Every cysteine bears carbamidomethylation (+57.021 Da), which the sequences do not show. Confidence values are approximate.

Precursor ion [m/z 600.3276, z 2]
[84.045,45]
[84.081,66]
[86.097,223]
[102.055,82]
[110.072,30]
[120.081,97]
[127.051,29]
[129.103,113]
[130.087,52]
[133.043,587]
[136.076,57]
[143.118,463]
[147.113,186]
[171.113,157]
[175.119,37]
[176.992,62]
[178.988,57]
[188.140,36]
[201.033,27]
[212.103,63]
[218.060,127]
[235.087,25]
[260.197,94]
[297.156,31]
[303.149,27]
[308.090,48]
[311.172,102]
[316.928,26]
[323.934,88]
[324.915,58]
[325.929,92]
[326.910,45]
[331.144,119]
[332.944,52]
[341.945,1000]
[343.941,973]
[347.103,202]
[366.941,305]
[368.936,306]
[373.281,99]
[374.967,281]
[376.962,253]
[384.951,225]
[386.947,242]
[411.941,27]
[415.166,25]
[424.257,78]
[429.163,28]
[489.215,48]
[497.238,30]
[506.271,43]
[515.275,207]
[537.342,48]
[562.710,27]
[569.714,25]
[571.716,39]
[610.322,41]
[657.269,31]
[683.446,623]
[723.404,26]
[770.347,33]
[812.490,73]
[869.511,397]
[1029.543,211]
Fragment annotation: Imm-E-H2O at 84.045; Imm-K-NH3 at 84.081; Imm-L/I at 86.097; Imm-E at 102.055; y1-H2O at 129.103; y1-NH3 at 130.087; Imm-C(cam) at 133.043; a2 at 143.118; y1 at 147.113; b2 at 171.113; y2 at 260.197; a3 at 303.149; internal PNV at 311.172; b3 at 331.144; internal CGE at 347.103; y3 at 373.281; internal PNVL at 424.257; y9-H2O++ at 506.271; y9++ at 515.275; internal PNVLL at 537.342; y6 at 683.446; y7 at 812.490; y8 at 869.511; y9 at 1029.543
Ranking:
1. GLCGEPNVLLK (confidence 0.99)
Modified residues: only the fixed ones; Formula: C52H90N14O16S; Intensity explained: 46%; Backbone bonds with an ion: 7 of 10; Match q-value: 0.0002; Measured neutral mass: 1198.641 Da

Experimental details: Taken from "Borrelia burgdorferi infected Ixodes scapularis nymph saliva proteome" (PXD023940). Sample details: organism: Ixodes scapularis; material: saliva. Proteolysis was carried out with trypsin. MS instrument: Q Exactive.